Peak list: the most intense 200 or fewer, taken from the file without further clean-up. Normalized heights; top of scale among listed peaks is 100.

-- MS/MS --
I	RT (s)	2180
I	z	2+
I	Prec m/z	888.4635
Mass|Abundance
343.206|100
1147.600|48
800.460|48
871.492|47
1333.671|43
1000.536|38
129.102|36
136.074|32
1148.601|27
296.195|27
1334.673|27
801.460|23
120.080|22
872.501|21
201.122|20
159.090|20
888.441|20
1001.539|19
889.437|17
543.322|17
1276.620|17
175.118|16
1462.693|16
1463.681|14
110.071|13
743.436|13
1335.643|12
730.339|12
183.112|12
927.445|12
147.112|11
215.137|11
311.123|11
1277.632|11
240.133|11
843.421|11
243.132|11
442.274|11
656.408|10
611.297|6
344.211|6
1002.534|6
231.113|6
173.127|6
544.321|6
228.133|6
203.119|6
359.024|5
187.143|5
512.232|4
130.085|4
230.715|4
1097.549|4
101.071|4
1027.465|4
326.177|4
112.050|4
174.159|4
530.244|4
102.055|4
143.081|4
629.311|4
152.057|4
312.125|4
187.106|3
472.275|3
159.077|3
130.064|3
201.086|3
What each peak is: 175.12 = y1 +R, 343.21 = y3 +PA, 442.27 = y4 +V, 543.32 = y5 +T, 656.41 = y6 +I, 743.44 = y7 +S, 800.46 = y8 +G, 871.49 = y9 +A, 1000.54 = y10 +E, 1147.60 = y11 +F, 1333.67 = y13 +GE, 201.12 = b2 +VT, 629.31 = b6, 326.18 = y3-17, 183.11 = b2-18, 296.20 = b3-18, 611.30 = b6-18, 173.13 = a2, 187.14 = internal TL-28, 201.09 = internal EA, 215.14 = internal TL, 243.13 = internal LE, 102.06 = Imm-E, 120.08 = Imm-F, 344.21 = y3 M+1, 544.32 = y5 M+1, 801.46 = y8 M+1, 872.50 = y9 M+1, 1001.54 = y10 M+1, 1002.53 = y10 M+2, 1148.60 = y11 M+1, 1334.67 = y13 M+1
Potential peptides: {"VTLEGEFEAGSITVPAR": "99%"}
PTMs: none
Precursor mass error: +1.3 ppm
Intensity explained: 65%

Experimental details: Sample origin: Vibrio cholerae O1 biovar El Tor str. N16961. Co-immunoprecipitation proteomics to identify proteins binding the small protein VcdP in Vibrio cholerae. Wild-type cells carrying an empty vector control or a SPA-tagged VcdP over-expression plasmid were pulled down with anti-FLAG antibody, in three replicates each. Sample details: material: cell lysate immunoprecipitate; genotype: wild type with SPA-tagged vcdP over-expression plasmid; treatment: anti-FLAG pull-down; medium: LB; time: mid-log phase. Digestion protease: trypsin. Acquired on Q Exactive Plus with HCD.